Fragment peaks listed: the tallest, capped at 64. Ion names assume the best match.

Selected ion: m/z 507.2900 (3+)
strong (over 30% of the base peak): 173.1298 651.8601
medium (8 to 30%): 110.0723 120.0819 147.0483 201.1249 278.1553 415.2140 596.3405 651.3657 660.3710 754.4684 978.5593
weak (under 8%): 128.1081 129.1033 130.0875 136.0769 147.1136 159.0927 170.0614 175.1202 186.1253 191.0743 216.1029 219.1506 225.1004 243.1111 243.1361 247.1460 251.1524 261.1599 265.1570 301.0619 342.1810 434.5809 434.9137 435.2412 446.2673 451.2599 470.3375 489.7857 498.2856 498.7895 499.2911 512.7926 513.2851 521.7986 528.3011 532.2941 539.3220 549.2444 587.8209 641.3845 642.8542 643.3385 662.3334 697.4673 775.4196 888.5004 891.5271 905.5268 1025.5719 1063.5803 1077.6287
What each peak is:
110.0723  immonium H
129.1033  y1-18
130.0875  y1-17
147.1136  y1
173.1298  a2
201.1249  b2
225.1004  int. SH
243.1111  int. QN
251.1524  int. HL
278.1553  y2
342.1810  int. QNV
415.2140  y3
446.2673  y7(2+)
489.7857  y8(2+)
528.3011  y4
539.3220  y9(2+)
587.8209  y10-17(2+)
596.3405  y10(2+)
641.3845  y5
651.3657  y11-18(2+)
651.8601  y11-17(2+)
660.3710  y11(2+)
754.4684  y6
891.5271  y7
978.5593  y8
1077.6287  y9
Possible peptides:
  SIQNVSHLILHMK (0.99)
Molecular formula: C67H114N20O18S
Error: +9.3 ppm
Matched intensity: 67%
Cleavages seen: 11 of 12
Species: Homo sapiens
Measured neutral mass: 1518.848 Da
Stretches of unproven order: S1-I2

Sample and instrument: The sample comes from Homo sapiens. Enzymatic digestion was performed using trypsin. The spectra were recorded with HCD fragmentation.